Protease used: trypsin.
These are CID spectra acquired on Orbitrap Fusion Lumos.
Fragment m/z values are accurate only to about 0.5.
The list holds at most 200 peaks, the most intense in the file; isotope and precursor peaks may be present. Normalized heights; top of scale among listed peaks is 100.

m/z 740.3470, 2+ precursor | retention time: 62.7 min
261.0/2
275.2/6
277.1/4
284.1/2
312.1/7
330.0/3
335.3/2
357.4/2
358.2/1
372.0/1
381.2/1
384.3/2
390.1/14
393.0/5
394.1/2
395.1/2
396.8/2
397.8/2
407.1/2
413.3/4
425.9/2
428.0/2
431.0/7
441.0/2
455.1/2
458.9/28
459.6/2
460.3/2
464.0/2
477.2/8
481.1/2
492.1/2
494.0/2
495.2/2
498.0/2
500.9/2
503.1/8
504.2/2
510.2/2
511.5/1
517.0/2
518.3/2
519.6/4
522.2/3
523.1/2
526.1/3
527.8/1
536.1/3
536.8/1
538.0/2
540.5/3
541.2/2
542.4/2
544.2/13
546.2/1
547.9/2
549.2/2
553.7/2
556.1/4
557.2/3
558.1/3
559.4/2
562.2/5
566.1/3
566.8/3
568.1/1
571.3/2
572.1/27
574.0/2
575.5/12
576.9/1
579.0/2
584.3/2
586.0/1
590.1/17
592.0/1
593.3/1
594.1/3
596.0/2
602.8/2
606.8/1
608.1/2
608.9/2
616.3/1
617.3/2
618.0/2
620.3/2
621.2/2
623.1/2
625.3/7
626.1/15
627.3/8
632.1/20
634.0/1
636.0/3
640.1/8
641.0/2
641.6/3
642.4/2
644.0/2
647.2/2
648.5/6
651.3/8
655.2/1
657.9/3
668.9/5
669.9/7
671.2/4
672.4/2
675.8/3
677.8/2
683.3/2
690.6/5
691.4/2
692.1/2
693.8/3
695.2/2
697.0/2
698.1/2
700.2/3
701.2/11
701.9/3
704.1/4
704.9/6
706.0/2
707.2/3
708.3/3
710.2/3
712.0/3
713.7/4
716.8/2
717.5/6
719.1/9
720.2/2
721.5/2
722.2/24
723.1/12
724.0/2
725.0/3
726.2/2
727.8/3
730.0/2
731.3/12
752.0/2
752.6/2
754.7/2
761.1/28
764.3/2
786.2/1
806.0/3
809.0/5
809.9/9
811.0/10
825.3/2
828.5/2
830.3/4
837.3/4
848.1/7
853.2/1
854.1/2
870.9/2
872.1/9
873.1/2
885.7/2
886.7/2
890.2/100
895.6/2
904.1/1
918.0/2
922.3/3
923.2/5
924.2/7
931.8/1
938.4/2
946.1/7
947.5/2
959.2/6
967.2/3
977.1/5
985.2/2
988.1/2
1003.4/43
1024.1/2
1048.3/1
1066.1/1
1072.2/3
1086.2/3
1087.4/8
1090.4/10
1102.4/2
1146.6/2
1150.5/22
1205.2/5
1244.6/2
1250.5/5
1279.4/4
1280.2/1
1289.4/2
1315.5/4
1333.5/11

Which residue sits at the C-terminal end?
Lysine (K)

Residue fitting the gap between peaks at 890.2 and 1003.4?
Gap of 113.2 observed, consistent with residue mass 113.1 for leucine or isoleucine (L/I).

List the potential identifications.
EAEFIEEELDGAK (confidence 0.99)

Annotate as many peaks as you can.
275.2 y3
330.0 b3
390.1 y4
458.9 b4-H2O
477.2 b4
503.1 y5
504.2 y5 isotope
562.2 a5
572.1 b5-H2O
575.5 y10(2+)
590.1 b5
632.1 y6
701.2 b6-H2O
719.1 b6
720.2 b6 isotope
731.3 precursor-H2O(2+)
761.1 y7
890.2 y8
959.2 b8-H2O
1003.4 y9
1090.4 b9
1150.5 y10
1279.4 y11
1333.5 b12